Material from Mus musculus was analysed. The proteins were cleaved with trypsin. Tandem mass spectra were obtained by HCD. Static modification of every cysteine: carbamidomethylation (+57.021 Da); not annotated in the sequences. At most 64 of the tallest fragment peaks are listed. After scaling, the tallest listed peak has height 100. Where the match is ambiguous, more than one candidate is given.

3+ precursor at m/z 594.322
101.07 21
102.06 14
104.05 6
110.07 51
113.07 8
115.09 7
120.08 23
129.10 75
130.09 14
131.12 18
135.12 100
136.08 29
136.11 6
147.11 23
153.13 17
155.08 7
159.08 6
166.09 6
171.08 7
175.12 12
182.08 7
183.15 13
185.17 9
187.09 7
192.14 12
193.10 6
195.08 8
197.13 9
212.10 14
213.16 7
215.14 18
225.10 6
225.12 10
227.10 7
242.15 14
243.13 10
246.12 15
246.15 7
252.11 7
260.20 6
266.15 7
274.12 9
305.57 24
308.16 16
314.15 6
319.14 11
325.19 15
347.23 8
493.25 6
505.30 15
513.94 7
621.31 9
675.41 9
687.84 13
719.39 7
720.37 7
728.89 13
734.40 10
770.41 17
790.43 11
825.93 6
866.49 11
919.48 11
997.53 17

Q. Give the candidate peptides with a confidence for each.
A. LQHNQLKEDAVSASLK (very strong)

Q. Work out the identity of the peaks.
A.
imm Q: 101.07
imm E: 102.06
imm H: 110.07
y1-H2O: 129.10
y1-NH3: 130.09
y1: 147.11
b2-NH3: 225.12
b2: 242.15
y2: 260.20
y3: 347.23
b4: 493.25
y5: 505.30
y14 3+: 513.94
b5: 621.31
y7: 675.41
b6: 734.40
y14 2+: 770.41
y8: 790.43
y15-NH3 2+: 825.93
y9: 919.48